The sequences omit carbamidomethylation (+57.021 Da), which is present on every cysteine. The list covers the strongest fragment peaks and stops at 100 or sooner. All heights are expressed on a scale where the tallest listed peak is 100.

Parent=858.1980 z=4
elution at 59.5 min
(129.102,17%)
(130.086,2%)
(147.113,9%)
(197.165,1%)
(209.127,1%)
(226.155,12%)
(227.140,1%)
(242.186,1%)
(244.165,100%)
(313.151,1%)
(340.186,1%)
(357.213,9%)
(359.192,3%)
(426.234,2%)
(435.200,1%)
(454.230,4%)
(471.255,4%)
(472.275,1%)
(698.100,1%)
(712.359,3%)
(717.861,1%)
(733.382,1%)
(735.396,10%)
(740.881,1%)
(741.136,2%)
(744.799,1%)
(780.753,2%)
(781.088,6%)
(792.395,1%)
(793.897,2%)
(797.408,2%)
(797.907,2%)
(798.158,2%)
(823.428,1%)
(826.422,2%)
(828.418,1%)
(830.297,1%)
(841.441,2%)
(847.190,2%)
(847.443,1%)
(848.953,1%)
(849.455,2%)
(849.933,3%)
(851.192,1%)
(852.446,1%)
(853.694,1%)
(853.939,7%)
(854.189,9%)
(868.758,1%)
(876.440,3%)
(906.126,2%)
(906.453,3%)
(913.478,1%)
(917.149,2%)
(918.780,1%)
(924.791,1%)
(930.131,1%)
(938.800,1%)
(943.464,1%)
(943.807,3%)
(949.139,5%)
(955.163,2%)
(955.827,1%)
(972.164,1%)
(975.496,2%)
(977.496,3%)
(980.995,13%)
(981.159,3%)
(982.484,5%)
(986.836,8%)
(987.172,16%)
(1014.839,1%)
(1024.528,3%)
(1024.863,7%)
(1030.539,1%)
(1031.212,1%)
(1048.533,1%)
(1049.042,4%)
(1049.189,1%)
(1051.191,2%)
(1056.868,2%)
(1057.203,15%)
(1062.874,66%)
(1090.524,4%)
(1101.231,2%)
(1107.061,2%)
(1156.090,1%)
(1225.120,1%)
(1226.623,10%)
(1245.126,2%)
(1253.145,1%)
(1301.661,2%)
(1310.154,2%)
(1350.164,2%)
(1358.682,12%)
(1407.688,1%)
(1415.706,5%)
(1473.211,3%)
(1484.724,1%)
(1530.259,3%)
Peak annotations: 129.102 [y1-H2O], 130.086 [y1-NH3], 147.113 [y1], 226.155 [y2-H2O], 227.140 [y2-NH3], 242.186 [b2], 244.165 [y2], 340.186 [b3-NH3], 357.213 [b3], 359.192 [y3], 454.230 [b4-NH3], 471.255 [b4], 472.275 [y4], 717.861 [b13^2], 735.396 [y13^2], 780.753 [y22^3], 781.088 [y22^3 isotope], 793.897 [b15-H2O^2], 852.446 [b16^2], 853.694 [precursor-H2O^4], 853.939 [precursor-NH3^4], 854.189 [precursor-NH3^4 isotope], 913.478 [y17^2], 930.131 [b26^3], 949.139 [b27^3], 975.496 [b9], 980.995 [b19^2], 986.836 [b28^3], 987.172 [y28^3], 1024.528 [b29^3], 1024.863 [b29^3 isotope], 1062.874 [b30^3], 1090.524 [b10], 1101.231 [y31^3]
Leading candidate: KLDNPNGHVDTSRGIVAADGRVHTNYGIIDPK
Certainty: almost certain
Chemical formula: C147H237N47O48 | Monoisotopic mass: 3428.7549 Da | Intensity explained: 69% | Cleavages seen: 16 of 31 | Residues the ladder does not order: P5-V9, T11-R13, G14-I15, A17-D19, G20-Y26

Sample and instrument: Biological source: Trichoplusia ni. Recorded for this sample: strain: High Five cells; material: purified recombinant human UBR4/KCMF1/CALM1 complex with copurified insect proteins; extract: HisTrap affinity and size-exclusion purification. The digestion used trypsin. Recorded with HCD fragmentation (instrument: Orbitrap Exploris 480).